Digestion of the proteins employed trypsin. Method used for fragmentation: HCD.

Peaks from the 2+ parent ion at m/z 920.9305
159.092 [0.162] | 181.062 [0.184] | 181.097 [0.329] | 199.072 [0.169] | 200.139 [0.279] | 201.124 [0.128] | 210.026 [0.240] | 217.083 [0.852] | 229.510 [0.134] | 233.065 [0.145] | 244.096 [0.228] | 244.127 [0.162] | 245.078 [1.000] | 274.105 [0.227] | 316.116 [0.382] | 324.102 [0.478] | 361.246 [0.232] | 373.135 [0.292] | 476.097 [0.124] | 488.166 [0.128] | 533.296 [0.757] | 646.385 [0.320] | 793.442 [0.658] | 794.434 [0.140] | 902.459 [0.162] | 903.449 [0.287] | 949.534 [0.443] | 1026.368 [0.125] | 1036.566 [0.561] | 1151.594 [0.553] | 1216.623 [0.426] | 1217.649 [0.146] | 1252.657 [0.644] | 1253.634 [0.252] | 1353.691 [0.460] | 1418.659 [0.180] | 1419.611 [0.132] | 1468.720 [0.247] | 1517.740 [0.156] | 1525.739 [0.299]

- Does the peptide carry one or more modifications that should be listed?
  No.

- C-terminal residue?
  Lysine, written K.

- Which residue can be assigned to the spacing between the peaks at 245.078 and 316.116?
  Observed 71.038, residue mass 71.037, matched to alanine (A).

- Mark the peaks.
  361.246: y3 +TLK | 533.296: y5 +GD | 646.385: y6 +I | 793.442: y7 +F | 949.534: y9 +GV | 1036.566: y10 +S | 1151.594: y11 +D | 1252.657: y12 +T | 1353.691: y13 +T | 1468.720: y14 +D | 1525.739: y15 +G | 245.078: b2 +DE | 316.116: b3 +A | 373.135: b4 +G | 488.166: b5 +D | 217.083: a2 | 274.105: int GDT

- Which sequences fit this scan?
  DEAGDTTDSGVFIGDTLK - very high

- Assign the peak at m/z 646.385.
  m/z 646.385 corresponds to y6, i.e. the last 6 residues (IGDTLK), charge 1+.

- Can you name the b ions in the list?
  b2, b3, b4 and b5.